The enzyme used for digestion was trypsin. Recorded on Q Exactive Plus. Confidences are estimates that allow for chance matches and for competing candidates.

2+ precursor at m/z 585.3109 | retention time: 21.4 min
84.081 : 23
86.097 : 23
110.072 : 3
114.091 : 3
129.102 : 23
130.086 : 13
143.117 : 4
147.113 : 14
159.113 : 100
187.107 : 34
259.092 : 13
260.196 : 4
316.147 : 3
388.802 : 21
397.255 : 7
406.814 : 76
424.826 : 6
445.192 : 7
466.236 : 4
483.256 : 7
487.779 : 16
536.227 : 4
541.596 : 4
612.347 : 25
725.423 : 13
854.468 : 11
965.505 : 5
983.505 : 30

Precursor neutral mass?
The neutral mass is 1168.607 Da, from (m/z − 1.00728) × 2.

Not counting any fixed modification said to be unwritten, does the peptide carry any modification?
No, none to report.

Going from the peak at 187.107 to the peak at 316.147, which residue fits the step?
The interval measures 129.040 and matches glutamate (E), residue mass 129.043.

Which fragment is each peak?
147.11 y1, 260.20 y2, 397.26 y3, 612.35 y5, 725.42 y6, 854.47 y7, 983.51 y8, 187.11 b2, 316.15 b3, 445.19 b4, 129.10 y1-H2O, 130.09 y1-NH3, 965.51 y8-H2O, 483.26 y8-H2O²⁺, 159.11 a2, 259.09 internal EE, 466.24 internal ISQH, 84.08 imm. K-NH3, 86.10 imm. L/I, 110.07 imm. H

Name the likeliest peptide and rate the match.
SVEEISQHLK - 0.99

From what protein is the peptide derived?
DNA polymerase delta subunit 3 (XELAEV_18014108mg, A0A974DRV8), residues 468 to 477; the same sequence is also encoded elsewhere (other genes: 2).

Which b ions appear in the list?
b2, b3 and b4.

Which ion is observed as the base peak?
The ion observed at m/z 159.113 is a2. It represents the first 2 residues (SV), charge 1+, minus CO.

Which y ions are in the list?
y1, y2, y3, y5, y6, y7 and y8.